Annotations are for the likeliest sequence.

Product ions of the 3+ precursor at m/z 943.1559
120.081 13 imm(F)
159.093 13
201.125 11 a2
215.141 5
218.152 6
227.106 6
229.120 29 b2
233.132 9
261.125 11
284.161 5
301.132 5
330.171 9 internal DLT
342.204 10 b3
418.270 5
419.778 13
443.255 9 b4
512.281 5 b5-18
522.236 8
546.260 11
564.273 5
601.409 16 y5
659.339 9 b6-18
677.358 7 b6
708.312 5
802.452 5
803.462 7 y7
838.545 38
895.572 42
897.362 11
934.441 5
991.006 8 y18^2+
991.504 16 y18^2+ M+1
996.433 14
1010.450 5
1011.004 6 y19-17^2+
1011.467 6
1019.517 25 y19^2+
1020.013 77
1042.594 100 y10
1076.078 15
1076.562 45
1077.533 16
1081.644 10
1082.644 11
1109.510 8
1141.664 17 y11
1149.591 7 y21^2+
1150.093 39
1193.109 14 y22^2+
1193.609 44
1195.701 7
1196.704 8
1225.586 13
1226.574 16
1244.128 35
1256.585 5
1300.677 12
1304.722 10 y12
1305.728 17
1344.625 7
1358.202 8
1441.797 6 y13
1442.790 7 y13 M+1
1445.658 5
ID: IDLTSFLGGGFYDHYVPAASDLLLSR
Confidence: 99%
Modified residues: none
Formula: C131H195N31O39
Theoretical neutral mass: 2826.4228 Da
Intensity explained: 35%
Backbone bonds with an ion: 13 of 25
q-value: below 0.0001
Precursor neutral mass: 2826.446 Da
Residues whose order the peaks leave open: I1-D2, G9-D13, P17-A19, S20-D21, L22-R26

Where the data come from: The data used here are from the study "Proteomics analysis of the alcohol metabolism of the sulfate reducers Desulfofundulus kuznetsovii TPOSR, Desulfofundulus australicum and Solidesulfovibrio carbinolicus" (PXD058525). Peptides were generated by digestion with trypsin. Note that the data were acquired on Orbitrap Exploris 480 with HCD fragmentation.